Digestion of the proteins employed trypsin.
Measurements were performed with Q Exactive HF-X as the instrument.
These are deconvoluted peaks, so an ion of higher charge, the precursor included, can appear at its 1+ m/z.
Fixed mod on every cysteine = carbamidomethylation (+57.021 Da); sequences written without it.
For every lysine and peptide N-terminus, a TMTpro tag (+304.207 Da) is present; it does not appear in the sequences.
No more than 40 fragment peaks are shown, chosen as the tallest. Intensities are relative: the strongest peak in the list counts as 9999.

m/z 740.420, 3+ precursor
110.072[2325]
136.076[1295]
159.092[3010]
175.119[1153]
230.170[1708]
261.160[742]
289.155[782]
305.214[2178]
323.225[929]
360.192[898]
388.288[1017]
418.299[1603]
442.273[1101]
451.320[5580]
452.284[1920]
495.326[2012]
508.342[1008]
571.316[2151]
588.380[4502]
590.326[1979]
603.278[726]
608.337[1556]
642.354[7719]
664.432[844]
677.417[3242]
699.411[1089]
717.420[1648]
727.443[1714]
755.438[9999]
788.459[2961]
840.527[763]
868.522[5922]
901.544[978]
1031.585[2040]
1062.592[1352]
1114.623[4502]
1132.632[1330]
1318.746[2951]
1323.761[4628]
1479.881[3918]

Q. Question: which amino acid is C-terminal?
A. That is lysine (K).

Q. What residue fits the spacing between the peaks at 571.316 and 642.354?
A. The spacing comes out at 71.038. That corresponds to alanine (A), residue mass 71.037.

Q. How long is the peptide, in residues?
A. The peptide has 13 residues.

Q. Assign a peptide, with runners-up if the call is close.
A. HEALLYTWLAEHK (99%)

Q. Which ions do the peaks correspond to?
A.
  451.320 y1
  588.380 y2
  717.420 y3
  788.459 y4
  901.544 y5
  442.273 b1
  571.316 b2
  642.354 b3
  755.438 b4
  868.522 b5
  1031.585 b6
  1132.632 b7
  699.411 y3-H2O
  1114.623 b7-H2O
  727.443 a4
  840.527 a5
  110.072 imm. H
  136.076 imm. Y
  159.092 imm. W
  305.214 intact tag

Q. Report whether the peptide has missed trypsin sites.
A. Zero.

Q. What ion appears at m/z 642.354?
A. The ion observed at m/z 642.354 is b3. It represents the first 3 residues (HEA), charge 1+.

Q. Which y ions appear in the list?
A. y1, y2, y3, y4 and y5.

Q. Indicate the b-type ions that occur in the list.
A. b1, b2, b3, b4, b5, b6 and b7.